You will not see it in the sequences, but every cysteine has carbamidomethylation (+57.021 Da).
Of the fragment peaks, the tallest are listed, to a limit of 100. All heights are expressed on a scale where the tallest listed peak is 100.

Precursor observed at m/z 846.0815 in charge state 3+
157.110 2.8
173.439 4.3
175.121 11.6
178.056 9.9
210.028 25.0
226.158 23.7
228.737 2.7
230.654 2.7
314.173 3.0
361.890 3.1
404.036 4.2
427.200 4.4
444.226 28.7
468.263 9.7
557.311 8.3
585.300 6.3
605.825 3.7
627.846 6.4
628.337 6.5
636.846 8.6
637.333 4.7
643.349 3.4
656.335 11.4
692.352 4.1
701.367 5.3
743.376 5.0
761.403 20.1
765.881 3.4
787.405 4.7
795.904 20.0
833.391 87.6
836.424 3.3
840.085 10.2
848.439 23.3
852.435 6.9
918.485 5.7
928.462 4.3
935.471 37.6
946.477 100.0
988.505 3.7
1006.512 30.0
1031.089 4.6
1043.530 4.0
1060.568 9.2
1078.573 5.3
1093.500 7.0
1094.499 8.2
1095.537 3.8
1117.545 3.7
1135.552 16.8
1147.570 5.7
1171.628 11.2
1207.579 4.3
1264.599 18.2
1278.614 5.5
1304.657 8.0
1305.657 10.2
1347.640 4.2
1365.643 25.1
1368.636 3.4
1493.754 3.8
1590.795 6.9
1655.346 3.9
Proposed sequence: RPVDSYDIPKTEEASSGFLPGDR
Assignment confidence: very high, 99%
PTMs: none; Chemical formula: C110H170N30O39; Theoretical neutral mass: 2535.2241 Da; Precursor mass error: -0.6 ppm; Explained intensity: 76%; Bonds covered: 14 of 22; From protein: LIM domain only protein 7 (LMO7, Q8WWI1); Measured neutral mass: 2535.223 Da
Peak labels: {"175.12": "y1", "444.23": "y4", "557.31": "y5", "761.40": "y7", "848.44": "y8", "935.47": "y9", "1006.51": "y10", "1135.55": "y11", "1264.60": "y12", "1365.64": "y13", "1493.75": "y14", "1590.80": "y15", "795.90": "y15++", "468.26": "b4", "833.39": "b7", "946.48": "b8", "1043.53": "b9", "1171.63": "b10", "636.85": "b11++", "701.37": "b12++", "765.88": "b13++", "157.11": "y1-H2O", "427.20": "y4-NH3", "988.51": "y10-H2O", "1117.55": "y11-H2O", "1347.64": "y13-H2O", "928.46": "b8-H2O", "692.35": "b12-H2O++", "918.49": "a8", "840.09": "parent-H2O+++", "226.16": "internal-PK", "585.30": "internal-PKTEE", "656.34": "internal-PKTEEA"}

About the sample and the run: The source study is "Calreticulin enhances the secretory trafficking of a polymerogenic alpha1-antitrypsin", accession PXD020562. The sample material stems from Homo sapiens. Sample conditions: strain: Huh7.5; material: hepatoma cells; treatment: transfected with eYFP-ATZ; extract: GFP-Trap pull-down of eYFP-ATZ. Digestion enzyme: trypsin. The method of fragmentation was HCD.